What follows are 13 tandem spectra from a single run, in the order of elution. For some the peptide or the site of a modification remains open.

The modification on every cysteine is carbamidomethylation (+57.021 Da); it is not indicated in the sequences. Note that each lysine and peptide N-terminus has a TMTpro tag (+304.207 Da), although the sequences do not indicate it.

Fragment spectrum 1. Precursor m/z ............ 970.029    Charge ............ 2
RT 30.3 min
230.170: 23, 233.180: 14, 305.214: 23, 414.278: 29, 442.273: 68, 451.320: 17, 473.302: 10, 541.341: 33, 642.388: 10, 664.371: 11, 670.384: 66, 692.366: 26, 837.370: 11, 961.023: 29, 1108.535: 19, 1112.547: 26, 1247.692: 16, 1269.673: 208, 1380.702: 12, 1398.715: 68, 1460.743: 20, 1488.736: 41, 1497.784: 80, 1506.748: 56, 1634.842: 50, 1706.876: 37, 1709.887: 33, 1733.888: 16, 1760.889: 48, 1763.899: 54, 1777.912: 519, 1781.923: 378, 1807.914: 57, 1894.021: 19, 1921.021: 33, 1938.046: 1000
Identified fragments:
ion	m/z
y1+	451.320
y9+	1269.673
y10+	1398.715
y11+	1497.784
b1+	442.273
b2+	541.341
b3+	670.384
b11+	1488.736
y10-H2O+	1380.702
a1+	414.278
a3+	642.388
a11+	1460.743
prec-H2O++	961.023
cleaved tag	305.214
Assignment: HVEPGNTAVQEK + a sodium ion in place of a proton (+21.982 Da) (site open)
Match confidence: low

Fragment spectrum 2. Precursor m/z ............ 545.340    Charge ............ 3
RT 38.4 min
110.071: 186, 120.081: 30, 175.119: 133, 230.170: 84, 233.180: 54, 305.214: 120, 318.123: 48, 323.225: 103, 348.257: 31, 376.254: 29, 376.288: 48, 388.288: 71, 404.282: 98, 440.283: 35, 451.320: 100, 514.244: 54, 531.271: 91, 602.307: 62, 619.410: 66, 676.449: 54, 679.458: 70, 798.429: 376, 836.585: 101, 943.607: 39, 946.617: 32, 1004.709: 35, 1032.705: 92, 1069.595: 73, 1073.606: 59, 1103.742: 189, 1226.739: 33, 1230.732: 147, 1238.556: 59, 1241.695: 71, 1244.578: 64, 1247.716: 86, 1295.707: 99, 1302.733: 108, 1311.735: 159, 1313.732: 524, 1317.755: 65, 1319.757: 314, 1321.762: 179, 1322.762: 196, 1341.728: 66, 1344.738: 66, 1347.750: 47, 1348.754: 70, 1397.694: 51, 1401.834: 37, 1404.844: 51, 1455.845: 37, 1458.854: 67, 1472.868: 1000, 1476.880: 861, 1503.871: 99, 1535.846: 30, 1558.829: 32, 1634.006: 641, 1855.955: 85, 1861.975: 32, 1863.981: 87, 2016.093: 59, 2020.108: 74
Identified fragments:
ion	m/z
y1+	175.119
y4+	531.271
y5+	602.307
y7+	798.429
y8+	1230.732
b1+	404.282
b2+	836.585
b4+	1032.705
b5+	1103.742
y2-NH3+	318.123
y4-NH3+	514.244
a1+	376.288
a4+	1004.709
prec+	1634.006
cleaved tag	305.214
Assignment: VKPVAPVCR
Match confidence: high
Monoisotopic mass: 1632.9995 Da
Share of listed intensity explained: 27%
Organism: Rattus norvegicus
Termini: one end was not made by the enzyme

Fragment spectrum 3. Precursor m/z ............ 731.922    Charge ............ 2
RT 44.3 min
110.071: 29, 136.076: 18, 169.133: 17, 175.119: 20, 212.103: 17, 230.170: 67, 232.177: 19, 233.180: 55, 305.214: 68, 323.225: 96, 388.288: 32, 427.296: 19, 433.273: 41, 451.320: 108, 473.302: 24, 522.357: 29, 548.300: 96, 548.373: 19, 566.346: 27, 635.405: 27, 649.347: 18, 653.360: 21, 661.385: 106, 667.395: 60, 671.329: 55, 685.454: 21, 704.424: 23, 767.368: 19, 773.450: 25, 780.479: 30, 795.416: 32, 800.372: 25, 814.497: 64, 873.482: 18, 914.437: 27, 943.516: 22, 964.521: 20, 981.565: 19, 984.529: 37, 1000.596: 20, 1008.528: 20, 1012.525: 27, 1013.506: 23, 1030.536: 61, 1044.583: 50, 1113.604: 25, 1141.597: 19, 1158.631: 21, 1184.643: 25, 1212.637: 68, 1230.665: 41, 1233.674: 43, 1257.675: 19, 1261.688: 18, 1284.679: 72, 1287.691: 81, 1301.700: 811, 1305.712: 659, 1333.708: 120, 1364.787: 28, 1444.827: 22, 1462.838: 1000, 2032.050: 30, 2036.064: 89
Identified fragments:
ion	m/z
y1+	451.320
b3+	671.329
b4+	800.372
b6+	1012.525
a6+	984.529
prec+	1462.838
cleaved tag	305.214
Assignment: TQDELVK, carrying a sodium ion in place of a proton (+21.982 Da) at an undetermined site
Match confidence: very low
Other candidates: NTYLSEK (very low)

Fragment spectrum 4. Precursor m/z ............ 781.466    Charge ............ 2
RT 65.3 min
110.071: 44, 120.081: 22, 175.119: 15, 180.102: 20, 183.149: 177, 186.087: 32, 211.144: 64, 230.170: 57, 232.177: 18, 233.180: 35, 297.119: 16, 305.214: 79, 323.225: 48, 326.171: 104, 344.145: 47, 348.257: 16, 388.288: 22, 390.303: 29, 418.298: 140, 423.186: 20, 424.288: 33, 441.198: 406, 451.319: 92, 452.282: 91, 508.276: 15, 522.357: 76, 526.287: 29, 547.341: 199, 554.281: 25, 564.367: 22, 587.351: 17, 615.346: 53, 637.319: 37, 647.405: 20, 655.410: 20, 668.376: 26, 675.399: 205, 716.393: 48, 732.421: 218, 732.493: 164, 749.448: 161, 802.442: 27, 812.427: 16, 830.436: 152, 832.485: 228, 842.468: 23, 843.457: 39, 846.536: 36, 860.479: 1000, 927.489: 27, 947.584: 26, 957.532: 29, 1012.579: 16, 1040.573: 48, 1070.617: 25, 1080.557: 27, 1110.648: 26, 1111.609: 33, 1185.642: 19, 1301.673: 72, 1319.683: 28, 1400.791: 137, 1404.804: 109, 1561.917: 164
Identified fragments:
ion	m/z
y1+	451.319
y2+	522.357
y4+	732.493
y5+	846.536
y6+	947.584
y7+	1110.648
b1+	452.282
b2+	615.346
b3+	716.393
b4+	830.436
b5+	927.489
b6+	1040.573
b7+	1111.609
b4-H2O+	812.427
a1+	424.288
a2+	587.351
a4+	802.442
a6+	1012.579
prec+	1561.917
imm(F)	120.081
cleaved tag	305.214
Assignment: FYTNPIAK
Match confidence: high
Monoisotopic mass: 1560.9161 Da
Share of listed intensity explained: 24%
Organism: Rattus norvegicus

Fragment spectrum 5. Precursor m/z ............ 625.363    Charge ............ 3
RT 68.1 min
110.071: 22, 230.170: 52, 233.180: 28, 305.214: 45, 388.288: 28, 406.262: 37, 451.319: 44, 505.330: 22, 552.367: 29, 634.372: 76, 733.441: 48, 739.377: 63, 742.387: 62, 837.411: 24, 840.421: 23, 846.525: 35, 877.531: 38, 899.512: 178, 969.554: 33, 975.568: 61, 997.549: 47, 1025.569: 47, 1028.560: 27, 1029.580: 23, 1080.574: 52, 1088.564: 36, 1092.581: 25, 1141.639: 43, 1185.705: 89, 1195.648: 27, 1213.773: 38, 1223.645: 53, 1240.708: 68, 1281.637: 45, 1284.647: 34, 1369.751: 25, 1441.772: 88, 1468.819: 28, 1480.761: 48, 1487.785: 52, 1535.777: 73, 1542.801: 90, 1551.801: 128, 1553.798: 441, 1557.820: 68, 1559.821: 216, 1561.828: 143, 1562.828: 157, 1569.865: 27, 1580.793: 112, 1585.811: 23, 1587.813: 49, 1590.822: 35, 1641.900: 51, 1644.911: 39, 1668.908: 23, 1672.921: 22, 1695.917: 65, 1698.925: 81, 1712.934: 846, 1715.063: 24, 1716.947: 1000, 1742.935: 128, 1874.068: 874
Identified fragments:
ion	m/z
y1+	451.319
y2+	552.367
y5+	899.512
y6+	1028.560
y7+	1141.639
y8+	1240.708
y9+	1369.751
y10+	1468.819
b1+	406.262
b2+	505.330
b3+	634.372
b4+	733.441
b5+	846.525
b6+	975.568
b8+	1223.645
a8+	1195.648
prec+	1874.068
cleaved tag	305.214
Assignment: TVEVLEPEVTK, carrying a sodium ion in place of a proton (+21.982 Da) at an undetermined site
Match confidence: low

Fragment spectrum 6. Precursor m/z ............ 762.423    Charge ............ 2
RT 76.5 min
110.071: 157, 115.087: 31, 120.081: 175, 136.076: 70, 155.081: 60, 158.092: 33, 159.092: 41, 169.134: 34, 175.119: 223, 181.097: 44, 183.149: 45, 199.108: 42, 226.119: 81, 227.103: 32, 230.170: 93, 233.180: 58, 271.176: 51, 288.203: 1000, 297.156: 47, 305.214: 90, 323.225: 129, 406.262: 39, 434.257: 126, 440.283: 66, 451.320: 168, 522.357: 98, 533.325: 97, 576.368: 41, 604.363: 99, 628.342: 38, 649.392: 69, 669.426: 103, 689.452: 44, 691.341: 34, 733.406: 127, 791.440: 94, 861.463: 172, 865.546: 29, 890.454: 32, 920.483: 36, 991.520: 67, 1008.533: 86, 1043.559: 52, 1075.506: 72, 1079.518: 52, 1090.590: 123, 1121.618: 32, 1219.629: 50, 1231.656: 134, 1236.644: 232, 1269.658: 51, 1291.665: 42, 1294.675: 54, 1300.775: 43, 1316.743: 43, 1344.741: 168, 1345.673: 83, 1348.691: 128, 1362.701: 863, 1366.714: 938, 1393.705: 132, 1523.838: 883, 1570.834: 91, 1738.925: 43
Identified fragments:
ion	m/z
y1+	175.119
y2+	288.203
y6+	791.440
y7+	920.483
y8+	991.520
y9+	1090.590
b1+	434.257
b2+	533.325
b3+	604.363
b4+	733.406
b5+	861.463
b6+	1008.533
b7+	1121.618
b8+	1236.644
y1-NH3+	158.092
y2-NH3+	271.176
a1+	406.262
a3+	576.368
prec+	1523.838
imm(F)	120.081
cleaved tag	305.214
Assignment: EVAEQFLN[Deamidated]IR
Match confidence: high
Monoisotopic mass: 1522.8316 Da
Share of listed intensity explained: 45%
Organism: Rattus norvegicus

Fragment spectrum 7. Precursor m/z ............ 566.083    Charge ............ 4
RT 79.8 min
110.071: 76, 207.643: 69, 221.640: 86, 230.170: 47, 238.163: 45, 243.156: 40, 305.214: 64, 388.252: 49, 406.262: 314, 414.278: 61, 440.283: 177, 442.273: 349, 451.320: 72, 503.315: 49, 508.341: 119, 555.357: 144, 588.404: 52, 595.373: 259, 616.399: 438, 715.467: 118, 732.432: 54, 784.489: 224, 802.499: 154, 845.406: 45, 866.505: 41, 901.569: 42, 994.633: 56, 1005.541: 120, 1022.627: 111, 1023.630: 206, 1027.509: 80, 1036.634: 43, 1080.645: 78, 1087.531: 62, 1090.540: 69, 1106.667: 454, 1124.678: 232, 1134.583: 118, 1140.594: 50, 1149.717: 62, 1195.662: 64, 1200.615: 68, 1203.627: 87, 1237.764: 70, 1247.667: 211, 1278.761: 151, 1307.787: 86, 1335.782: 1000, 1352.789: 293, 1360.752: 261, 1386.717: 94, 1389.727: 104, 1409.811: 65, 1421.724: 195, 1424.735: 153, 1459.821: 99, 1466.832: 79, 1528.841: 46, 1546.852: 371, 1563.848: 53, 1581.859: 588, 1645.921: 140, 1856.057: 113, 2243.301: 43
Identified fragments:
ion	m/z
y1+	451.320
y2+	508.341
y3+	595.373
y4+	732.432
y8+	1134.583
y9+	1247.667
y10+	1360.752
y11+	1459.821
y12+	1546.852
y13+	1645.921
y15+	1856.057
b1+	406.262
b2+	503.315
b3+	616.399
b4+	715.467
b5+	802.499
b6+	901.569
b9+	1278.761
b10+	1335.782
y12-H2O+	1528.841
b5-H2O+	784.489
a3+	588.404
a10+	1307.787
imm(H)	110.071
cleaved tag	305.214
Assignment: TPLVSVLLEGPPHSGK with a sodium ion in place of a proton (+21.982 Da) (unlocalised)
Match confidence: fairly high
Organism: Rattus norvegicus

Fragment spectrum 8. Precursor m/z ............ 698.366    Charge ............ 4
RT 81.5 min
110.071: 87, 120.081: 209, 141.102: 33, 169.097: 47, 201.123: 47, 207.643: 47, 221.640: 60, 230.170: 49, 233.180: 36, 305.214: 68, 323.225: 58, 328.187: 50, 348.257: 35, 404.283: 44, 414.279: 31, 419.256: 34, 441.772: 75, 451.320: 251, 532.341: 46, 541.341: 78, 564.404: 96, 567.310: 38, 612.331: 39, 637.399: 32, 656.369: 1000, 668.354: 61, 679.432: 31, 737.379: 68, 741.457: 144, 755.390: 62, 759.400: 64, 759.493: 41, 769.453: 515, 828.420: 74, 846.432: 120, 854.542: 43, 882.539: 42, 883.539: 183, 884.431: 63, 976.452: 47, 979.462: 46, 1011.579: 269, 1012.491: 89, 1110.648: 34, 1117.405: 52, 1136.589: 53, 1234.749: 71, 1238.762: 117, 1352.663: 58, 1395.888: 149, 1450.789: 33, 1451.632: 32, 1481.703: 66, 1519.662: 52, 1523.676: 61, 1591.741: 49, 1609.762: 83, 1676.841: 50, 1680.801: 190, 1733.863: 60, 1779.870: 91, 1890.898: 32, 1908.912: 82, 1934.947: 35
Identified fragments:
ion	m/z
y1+	451.320
y2+	564.404
y3+	679.432
y10+	1352.663
y11+	1481.703
y12+	1609.762
y13+	1680.801
y14+	1779.870
y15+	1908.912
b1++	221.640
b2+	541.341
b3+	656.369
b4+	769.453
b5+	882.539
b5++	441.772
b6+	1011.579
b7+	1110.648
b12+	1676.841
b13+	1733.863
y12-H2O+	1591.741
y15-H2O+	1890.898
a1+	414.279
a4+	741.457
a5+	854.542
int VDL	328.187
imm(H)	110.071
imm(F)	120.081
cleaved tag	305.214
Assignment: HVDLLEVAQETDGFSGSDLK with a sodium ion in place of a proton (+21.982 Da) (unlocalised)
Match confidence: fairly high
Organism: Rattus norvegicus

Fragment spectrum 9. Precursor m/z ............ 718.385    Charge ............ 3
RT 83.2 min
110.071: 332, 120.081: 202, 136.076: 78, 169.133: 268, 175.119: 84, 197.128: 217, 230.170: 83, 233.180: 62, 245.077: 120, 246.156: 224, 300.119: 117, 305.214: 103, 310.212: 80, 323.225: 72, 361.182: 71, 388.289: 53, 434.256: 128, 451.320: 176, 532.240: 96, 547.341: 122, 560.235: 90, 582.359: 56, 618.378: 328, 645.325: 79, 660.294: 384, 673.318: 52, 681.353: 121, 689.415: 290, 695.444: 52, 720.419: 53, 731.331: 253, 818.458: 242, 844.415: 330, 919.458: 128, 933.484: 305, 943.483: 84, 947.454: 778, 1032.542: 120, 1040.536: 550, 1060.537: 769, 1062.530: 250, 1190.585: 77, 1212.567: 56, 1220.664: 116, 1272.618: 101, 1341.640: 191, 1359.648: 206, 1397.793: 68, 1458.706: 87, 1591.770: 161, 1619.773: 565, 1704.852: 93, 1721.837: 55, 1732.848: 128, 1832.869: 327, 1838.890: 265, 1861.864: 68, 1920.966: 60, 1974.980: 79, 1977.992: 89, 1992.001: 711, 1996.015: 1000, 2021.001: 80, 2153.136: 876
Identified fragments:
ion	m/z
y1+	451.320
y2+	582.359
y3+	695.444
y7+	1220.664
b1+	434.256
b2+	547.341
b3+	618.378
b4+	689.415
b5+	818.458
b6+	933.484
b8+	1212.567
b10+	1458.706
prec+	2153.136
imm(F)	120.081
cleaved tag	305.214
Assignment: ELAAEDEQVFLMK with a sodium ion in place of a proton (+21.982 Da); the site is not settled
Match confidence: fairly high

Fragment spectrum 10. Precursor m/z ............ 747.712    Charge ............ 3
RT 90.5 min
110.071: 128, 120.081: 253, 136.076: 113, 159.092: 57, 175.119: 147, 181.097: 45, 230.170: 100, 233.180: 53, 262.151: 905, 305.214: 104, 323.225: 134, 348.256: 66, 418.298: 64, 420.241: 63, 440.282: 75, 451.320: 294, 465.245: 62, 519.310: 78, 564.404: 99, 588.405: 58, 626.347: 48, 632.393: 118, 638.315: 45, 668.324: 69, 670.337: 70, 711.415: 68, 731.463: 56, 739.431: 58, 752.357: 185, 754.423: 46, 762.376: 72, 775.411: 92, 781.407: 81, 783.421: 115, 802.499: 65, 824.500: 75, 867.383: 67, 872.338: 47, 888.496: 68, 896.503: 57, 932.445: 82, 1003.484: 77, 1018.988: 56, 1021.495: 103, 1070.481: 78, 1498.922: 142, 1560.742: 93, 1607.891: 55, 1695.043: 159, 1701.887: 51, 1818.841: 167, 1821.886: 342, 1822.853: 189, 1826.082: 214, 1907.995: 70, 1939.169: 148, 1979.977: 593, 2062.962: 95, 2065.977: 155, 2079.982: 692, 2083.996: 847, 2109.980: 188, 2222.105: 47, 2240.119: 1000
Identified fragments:
ion	m/z
y1+	175.119
y2+	262.151
y7+	867.383
y15+	1821.886
b1+	420.241
b3+	670.337
b4+	783.421
b5+	896.503
b12+	1701.887
b14+	1979.977
imm(Y)	136.076
cleaved tag	305.214
Assignment: DSYLILETLPTEYDSR with a sodium ion in place of a proton (+21.982 Da); the site is not settled
Match confidence: fairly high
Organism: Rattus norvegicus

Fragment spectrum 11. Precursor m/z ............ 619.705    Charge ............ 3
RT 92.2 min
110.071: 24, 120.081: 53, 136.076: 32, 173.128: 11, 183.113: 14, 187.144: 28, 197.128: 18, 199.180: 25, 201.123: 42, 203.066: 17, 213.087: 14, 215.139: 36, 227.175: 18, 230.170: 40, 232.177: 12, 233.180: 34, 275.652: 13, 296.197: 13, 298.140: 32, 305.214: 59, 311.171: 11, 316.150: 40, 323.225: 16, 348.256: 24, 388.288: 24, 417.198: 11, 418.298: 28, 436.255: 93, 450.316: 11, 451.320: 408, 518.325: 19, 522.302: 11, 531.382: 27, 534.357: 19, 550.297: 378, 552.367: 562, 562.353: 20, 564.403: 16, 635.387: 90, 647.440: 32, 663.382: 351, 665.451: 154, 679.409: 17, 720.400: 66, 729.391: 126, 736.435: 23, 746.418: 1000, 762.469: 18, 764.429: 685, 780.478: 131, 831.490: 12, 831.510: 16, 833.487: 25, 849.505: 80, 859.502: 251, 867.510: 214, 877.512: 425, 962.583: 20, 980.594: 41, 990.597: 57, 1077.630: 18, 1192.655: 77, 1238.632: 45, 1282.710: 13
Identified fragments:
ion	m/z
y1+	451.320
y2+	552.367
y3+	665.451
y4+	780.478
y5+	867.510
y6+	980.594
b1+	436.255
b2+	550.297
b3+	663.382
b4+	764.429
b5+	877.512
b6+	990.597
b7+	1077.630
b8+	1192.655
y2-H2O+	534.357
y3-H2O+	647.440
y4-H2O+	762.469
y5-H2O+	849.505
y6-H2O+	962.583
b4-H2O+	746.418
b5-H2O+	859.502
a2+	522.302
a3+	635.387
a4+	736.435
int LS-CO	173.128
int LS-H2O	183.113
int IT-CO	187.144
int IT-H2O	197.128
int LL-CO	199.180
int LS	201.123
int SD	203.066
int IT	215.139
int LL	227.175
int LSD-H2O	298.140
int LSD	316.150
int SDLT	417.198
cleaved tag	305.214
Assignment: MNITLLSDLTK
Match confidence: high
Monoisotopic mass: 1856.0938 Da
Share of listed intensity explained: 88%
Organism: Rattus norvegicus
Termini: one end was not made by the enzyme

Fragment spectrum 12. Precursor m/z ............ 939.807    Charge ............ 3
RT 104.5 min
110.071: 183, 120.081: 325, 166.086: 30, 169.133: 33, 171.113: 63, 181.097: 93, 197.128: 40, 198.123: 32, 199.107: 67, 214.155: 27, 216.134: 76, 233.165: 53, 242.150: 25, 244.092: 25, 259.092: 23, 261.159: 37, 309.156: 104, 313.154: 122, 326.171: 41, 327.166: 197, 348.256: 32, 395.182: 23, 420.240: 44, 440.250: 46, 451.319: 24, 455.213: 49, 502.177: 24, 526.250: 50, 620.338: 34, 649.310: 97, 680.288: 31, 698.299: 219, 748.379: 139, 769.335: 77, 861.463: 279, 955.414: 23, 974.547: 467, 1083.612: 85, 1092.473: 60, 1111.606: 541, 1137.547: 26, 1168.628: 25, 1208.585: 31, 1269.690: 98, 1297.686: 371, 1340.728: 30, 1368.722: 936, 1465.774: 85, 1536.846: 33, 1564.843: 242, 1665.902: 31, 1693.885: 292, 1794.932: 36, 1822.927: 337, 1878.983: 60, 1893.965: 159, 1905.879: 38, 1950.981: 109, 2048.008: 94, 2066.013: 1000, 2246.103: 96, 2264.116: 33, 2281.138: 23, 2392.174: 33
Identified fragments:
ion	m/z
y1+	166.086
y2+	313.154
b1+	420.240
b3+	649.310
b4+	748.379
b5+	861.463
b6+	974.547
b7+	1111.606
b8+	1297.686
b9+	1368.722
b10+	1465.774
b11+	1564.843
b12+	1693.885
b13+	1822.927
b14+	1893.965
b15+	1950.981
b16+	2066.013
b18+	2264.116
b19+	2392.174
b16-H2O+	2048.008
b18-H2O+	2246.103
a7+	1083.612
a8+	1269.690
a9+	1340.728
a11+	1536.846
a13+	1794.932
int PV-CO	169.133
int PT-CO	171.113
int PT-H2O	181.097
int PV	197.128
int PT	199.107
int QI-CO	214.155
int IF-CO	233.165
int QI	242.150
int AGD	244.092
int EE	259.092
int IF	261.159
int PTQ-H2O	309.156
int PVE	326.171
int PTQ	327.166
int HWA	395.182
int PTQI	440.250
int PVEE	455.213
int PVEEA	526.250
imm(H)	110.071
imm(F)	120.081
Assignment: DNDVLLHWAPVEEAGDPTQIFF
Match confidence: high
Monoisotopic mass: 2816.3982 Da
Share of listed intensity explained: 89%
Organism: Rattus norvegicus
Termini: one end was not made by the enzyme

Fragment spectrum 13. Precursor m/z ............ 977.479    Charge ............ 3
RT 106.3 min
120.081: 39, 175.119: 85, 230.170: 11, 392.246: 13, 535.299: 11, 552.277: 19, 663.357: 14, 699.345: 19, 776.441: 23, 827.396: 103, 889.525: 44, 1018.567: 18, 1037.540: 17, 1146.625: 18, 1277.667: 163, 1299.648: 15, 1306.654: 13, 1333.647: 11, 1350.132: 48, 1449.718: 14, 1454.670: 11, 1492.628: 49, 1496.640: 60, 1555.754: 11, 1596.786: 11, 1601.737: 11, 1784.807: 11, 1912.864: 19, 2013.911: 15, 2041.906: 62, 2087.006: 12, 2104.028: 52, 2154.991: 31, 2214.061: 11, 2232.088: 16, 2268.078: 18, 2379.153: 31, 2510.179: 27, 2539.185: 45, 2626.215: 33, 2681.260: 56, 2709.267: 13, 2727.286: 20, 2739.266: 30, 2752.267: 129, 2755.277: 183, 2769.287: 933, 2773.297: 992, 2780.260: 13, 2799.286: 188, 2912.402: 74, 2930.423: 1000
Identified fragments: nothing assigned
Assignment: no peptide assigned

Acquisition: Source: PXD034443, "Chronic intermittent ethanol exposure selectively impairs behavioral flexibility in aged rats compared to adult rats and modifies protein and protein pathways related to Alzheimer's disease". Derived from Rattus norvegicus. The sample was digested using trypsin. Data were collected on Q Exactive HF.